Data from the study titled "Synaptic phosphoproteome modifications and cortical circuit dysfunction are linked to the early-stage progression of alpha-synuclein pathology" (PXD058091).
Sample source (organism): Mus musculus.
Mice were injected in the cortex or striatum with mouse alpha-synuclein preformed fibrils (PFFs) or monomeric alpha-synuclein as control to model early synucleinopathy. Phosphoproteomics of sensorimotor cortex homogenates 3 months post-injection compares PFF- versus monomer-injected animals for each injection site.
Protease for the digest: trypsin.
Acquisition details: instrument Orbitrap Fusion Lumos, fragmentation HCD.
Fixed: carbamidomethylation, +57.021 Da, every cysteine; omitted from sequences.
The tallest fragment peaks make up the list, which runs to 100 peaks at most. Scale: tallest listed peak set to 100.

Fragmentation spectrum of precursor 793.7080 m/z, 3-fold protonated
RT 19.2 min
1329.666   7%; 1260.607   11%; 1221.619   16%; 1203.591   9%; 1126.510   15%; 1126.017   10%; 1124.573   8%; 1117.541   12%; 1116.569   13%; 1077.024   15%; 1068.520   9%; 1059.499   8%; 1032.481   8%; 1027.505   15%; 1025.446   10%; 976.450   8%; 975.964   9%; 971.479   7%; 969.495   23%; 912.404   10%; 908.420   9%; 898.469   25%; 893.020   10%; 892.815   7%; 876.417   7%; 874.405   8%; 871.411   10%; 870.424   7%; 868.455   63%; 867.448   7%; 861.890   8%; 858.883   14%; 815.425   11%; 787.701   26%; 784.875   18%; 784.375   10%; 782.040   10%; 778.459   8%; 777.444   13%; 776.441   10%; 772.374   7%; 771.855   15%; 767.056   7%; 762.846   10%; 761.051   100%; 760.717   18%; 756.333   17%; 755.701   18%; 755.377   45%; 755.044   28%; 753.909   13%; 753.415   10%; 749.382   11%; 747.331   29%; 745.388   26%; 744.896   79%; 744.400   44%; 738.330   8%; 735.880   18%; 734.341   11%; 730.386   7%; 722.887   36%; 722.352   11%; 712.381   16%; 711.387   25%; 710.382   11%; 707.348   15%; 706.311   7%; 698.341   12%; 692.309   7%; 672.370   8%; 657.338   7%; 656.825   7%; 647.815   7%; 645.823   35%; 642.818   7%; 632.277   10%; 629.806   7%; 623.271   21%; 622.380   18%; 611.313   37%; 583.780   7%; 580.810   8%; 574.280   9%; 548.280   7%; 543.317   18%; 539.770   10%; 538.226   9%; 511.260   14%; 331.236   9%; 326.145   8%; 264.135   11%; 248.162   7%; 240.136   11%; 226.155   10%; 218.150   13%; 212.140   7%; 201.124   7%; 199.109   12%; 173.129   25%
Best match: KPNTVSTSHS(+79.97)GSFTPNNPDLAK
How sure: moderate, 75%
Also possible: KPNTVSTS(+79.97)HSGSFTPNNPDLAK (very weak, 10%); KPNTVS(+79.97)TSHSGSFTPNNPDLAK (very weak, 10%)
The fragments leave the site open.
Observed mass: 2378.102 Da
Marked peaks under the best match: 218.150 = y2; 331.236 = y3; 543.317 = y5; 868.455 = y8; 969.495 = y9; 1116.569 = y10; 1203.591 = y11; 1260.607 = y12; 1126.017 = y21²⁺; 226.155 = b2; 815.425 = b8; 632.277 = b12²⁺; 756.333 = b14²⁺; 861.890 = b16²⁺; 201.124 = y2-NH3; 1329.666 = y13-H3PO4; 871.411 = y17-H3PO4²⁺; 971.479 = y19-H3PO4²⁺; 1077.024 = y21-H3PO4²⁺; 710.382 = b7-H2O; 511.260 = b10-H3PO4²⁺; 539.770 = b11-H3PO4²⁺; 623.271 = b12-H2O²⁺; 656.825 = b13-H3PO4²⁺; 707.348 = b14-H3PO4²⁺; 747.331 = b14-H2O²⁺; 975.964 = b19-H3PO4²⁺; 1032.481 = b20-H3PO4²⁺; 761.051 = parent-H3PO4³⁺; 787.701 = parent-H2O³⁺; 326.145 = internal-TSH; 538.226 = internal-PNNPD; 1126.510 = y21²⁺+i